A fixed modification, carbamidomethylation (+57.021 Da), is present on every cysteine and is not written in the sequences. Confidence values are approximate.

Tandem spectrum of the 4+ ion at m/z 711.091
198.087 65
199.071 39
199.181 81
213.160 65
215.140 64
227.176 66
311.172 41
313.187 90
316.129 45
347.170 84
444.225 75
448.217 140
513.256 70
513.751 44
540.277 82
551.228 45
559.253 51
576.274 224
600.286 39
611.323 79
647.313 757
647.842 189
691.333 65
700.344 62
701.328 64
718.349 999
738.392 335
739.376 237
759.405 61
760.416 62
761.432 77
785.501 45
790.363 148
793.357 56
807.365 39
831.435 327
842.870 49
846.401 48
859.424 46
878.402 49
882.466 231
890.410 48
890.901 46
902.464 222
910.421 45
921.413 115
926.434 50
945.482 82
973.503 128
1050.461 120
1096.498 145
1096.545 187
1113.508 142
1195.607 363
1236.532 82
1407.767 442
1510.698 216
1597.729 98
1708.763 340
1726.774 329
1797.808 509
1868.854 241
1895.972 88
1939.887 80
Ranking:
1. LAQMQQLSHQTDESEAAAAIAAQTGDR | 99%
PTMs: none; Elemental formula: C115H189N37O45S; Bonds covered: 16 of 26; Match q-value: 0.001; Residues the ladder does not order: L1-Q3, L7-D12, G25-R27
Annotated peaks:
* 313.187 = b3
* 347.170 = y3
* 444.225 = b4
* 448.217 = y4
* 559.253 = y5-17
* 576.274 = y5
* 647.313 = y6
* 691.333 = b12^2
* 700.344 = b6
* 701.328 = y7-17
* 718.349 = y7
* 790.363 = b14-18^2
* 831.435 = y8
* 890.410 = b16-18^2
* 890.901 = b16-17^2
* 902.464 = y9
* 973.503 = y10
* 1510.698 = b13
* 1597.729 = b14
* 1708.763 = b15-18
* 1726.774 = b15
* 1797.808 = b16
* 1868.854 = b17
* 1939.887 = b18

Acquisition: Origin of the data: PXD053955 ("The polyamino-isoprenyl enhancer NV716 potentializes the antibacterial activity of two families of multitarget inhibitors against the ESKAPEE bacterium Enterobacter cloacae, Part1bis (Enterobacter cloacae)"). Sample: Enterobacter cloacae. Conditions of this sample: strain: ATCC 23355; material: cell lysate; extract: streptavidin enrichment of click-labelled proteins. Protease used: trypsin. Recorded on Q Exactive Plus. Fragments with a clear isotope pattern were recalculated as singly charged ions.